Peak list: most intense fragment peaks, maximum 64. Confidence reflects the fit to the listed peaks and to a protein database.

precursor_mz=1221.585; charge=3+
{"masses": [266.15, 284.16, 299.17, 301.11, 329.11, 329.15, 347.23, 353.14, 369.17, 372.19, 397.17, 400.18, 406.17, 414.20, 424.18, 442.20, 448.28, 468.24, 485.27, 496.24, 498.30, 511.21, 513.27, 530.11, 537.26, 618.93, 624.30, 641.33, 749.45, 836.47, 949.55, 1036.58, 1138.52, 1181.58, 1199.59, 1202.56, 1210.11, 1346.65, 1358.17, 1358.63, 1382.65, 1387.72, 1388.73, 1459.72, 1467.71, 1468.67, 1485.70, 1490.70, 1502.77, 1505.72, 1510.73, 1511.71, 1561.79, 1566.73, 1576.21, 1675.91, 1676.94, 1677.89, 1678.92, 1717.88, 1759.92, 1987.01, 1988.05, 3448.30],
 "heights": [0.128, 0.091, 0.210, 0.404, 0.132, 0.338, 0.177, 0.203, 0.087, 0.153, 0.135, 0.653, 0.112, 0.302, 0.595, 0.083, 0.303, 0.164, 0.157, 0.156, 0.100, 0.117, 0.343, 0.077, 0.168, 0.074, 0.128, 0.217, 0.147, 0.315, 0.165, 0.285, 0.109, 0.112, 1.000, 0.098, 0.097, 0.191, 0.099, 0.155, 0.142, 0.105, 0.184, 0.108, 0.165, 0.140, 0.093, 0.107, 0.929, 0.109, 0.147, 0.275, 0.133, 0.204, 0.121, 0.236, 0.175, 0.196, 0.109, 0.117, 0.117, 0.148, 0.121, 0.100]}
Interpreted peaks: none
Proposed peptides: none found

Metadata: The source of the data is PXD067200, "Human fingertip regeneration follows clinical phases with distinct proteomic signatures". The biological material was derived from Homo sapiens. Recorded for this sample: material: wound fluid; clinical group: fingertip amputation wound; treatment: silicone finger cap. The sample was digested using trypsin. Tandem mass spectra were obtained on Q Exactive HF.